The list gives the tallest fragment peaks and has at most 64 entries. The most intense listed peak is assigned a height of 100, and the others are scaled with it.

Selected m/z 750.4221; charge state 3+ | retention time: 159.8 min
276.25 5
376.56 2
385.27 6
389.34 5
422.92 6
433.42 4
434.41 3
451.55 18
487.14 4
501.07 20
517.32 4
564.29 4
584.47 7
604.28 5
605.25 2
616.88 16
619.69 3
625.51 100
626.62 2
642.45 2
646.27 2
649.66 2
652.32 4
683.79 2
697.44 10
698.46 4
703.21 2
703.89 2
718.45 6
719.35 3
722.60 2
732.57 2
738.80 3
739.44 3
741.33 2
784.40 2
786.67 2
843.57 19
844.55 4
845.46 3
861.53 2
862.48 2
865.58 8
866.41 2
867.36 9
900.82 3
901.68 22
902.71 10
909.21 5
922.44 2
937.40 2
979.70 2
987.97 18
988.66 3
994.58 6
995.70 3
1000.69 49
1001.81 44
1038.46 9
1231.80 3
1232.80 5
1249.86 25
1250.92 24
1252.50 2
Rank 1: [TMT6plex]-LLQLFGVPSAEFNSQLTR
Assignment confidence: 99%
Modified residues: a TMT 6/10/11-plex tag on the N-terminus
Matched intensity: 69%
Bonds covered: 12 of 17
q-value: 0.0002
From protein: ATP-dependent RNA helicase DDX51 (PAPYR_6719, A0ABQ8UEL2)
Location: 379-396
Organism: Paratrimastix pyriformis
Stretches of unproven order: L1-Q3, F5-G6, P8-A10
Assigned peaks: 625.51 y11(2+), 1000.69 b7, 1249.86 y11, 1250.92 y11 iso1, 901.68 b6, 501.07 b7(2+), 987.97 b16(2+), 451.55 b6(2+), 902.71 b6 iso1, 697.44 b4, 1038.46 b17(2+), 867.36 b14(2+), 865.58 y7, 584.47 b3, 994.58 y8, 718.45 y6, 276.25 y2, 389.34 y3, 604.28 y5, 433.42 y7(2+), 698.46 b4 iso1, 517.32 y4, 995.70 y8 iso1, 719.35 y6 iso1, 866.41 y7 iso1, 605.25 y5 iso1

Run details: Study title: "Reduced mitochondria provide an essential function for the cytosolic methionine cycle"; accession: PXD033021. Sample: Paratrimastix pyriformis. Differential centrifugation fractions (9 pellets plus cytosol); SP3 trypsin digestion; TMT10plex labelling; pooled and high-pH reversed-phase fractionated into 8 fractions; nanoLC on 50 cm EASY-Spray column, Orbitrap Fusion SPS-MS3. Recorded for this sample: material: cells; tmt channels: differential centrifugation subcellular fractions (LOPIT). For digestion, trypsin was used. Tandem mass spectra were obtained on Orbitrap Fusion by means of CID fragmentation. Fragment masses are of low resolution, good to about 0.5 m/z.